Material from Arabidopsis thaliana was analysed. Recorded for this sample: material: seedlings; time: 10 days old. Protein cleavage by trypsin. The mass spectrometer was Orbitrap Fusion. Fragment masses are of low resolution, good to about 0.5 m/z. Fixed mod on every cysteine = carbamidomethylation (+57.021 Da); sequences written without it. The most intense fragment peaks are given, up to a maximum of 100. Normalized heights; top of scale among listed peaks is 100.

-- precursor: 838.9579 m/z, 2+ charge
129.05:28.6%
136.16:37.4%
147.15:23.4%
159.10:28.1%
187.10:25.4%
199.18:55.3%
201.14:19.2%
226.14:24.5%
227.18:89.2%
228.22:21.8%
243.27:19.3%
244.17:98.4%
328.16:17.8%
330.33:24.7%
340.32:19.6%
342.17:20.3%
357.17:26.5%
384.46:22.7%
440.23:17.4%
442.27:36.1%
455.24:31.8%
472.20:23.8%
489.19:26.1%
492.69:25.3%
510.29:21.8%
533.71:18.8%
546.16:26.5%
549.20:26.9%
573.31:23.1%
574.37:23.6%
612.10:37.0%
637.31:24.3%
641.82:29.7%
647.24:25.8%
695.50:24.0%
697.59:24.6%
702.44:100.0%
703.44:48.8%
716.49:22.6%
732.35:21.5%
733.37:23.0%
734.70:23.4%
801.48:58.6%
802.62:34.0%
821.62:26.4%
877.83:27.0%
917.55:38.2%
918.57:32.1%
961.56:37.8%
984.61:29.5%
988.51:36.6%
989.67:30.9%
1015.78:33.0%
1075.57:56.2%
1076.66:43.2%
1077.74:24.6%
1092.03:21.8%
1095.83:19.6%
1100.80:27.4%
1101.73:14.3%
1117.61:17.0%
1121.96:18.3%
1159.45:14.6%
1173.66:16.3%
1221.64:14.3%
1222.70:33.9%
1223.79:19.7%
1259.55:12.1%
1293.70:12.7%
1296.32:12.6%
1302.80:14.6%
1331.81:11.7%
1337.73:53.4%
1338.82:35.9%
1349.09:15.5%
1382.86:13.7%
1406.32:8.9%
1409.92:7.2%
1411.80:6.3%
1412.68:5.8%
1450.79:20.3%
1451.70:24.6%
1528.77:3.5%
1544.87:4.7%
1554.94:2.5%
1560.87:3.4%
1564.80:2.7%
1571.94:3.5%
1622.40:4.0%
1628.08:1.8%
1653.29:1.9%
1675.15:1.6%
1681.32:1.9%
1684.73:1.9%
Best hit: LLLDFNCVPTFLPK
P(correct): 0.99
Formula: C80H125N17O20S | Calculated monoisotopic mass: 1675.9008 Da | Cleavages seen: 11 of 13 | Precursor neutral mass: 1675.901 Da
Identified fragments: y6 702.44; y2 244.17; b2 227.18; y7 801.48; y9 1075.57; a2 199.18; y11 1337.73; y6 iso1 703.44; y9 iso1 1076.66; y8 961.56; y10^2 612.10; y11 iso1 1338.82; y7 iso1 802.62; y10 1222.70; b4 455.24; y1-H2O 129.05; y3 357.17; y2-H2O 226.14; a5 574.37; y1 147.15; b6 716.49; y12 1450.79; y10 iso1 1223.79; b3 340.32; b10 1173.66